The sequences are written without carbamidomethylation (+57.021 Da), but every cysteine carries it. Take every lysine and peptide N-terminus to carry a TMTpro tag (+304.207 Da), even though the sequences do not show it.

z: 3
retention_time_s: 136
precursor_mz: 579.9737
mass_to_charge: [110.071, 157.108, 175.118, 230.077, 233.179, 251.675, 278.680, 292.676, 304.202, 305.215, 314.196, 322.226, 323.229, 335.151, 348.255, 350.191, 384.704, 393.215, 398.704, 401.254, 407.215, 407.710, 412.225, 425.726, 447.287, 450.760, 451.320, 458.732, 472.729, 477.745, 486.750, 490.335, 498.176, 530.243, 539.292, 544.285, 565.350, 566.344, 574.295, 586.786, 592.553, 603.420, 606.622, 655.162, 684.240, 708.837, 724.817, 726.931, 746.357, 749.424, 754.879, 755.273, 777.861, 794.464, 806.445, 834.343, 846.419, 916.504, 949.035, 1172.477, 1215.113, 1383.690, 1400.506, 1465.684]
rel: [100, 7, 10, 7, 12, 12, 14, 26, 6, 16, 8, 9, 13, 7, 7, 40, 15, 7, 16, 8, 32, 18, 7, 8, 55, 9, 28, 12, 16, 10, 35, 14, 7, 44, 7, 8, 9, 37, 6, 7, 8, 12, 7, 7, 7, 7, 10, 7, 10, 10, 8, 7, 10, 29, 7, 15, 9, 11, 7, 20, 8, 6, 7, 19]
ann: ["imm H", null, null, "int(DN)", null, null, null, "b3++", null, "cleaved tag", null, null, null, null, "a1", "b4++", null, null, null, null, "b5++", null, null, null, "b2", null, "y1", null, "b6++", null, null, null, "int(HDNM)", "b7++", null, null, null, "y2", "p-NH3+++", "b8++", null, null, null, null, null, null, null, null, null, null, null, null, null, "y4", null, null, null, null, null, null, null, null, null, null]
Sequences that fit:
  AAHDNMDIDK - secure
Elemental formula: C61[13C]14H122N16[15N]4O24S
Error: -1.1 ppm
Bond coverage: 8 of 9
Observed mass: 1736.899 Da

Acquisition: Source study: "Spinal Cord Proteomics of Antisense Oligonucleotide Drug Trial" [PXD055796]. Sample species: Homo sapiens. The sample: run type: fraction series; material: spinal cord tissue; extract: high-pH reversed-phase peptide fraction; fraction: 54. The proteins underwent trypsin digestion. Instrument and fragmentation method: Orbitrap Astral, HCD.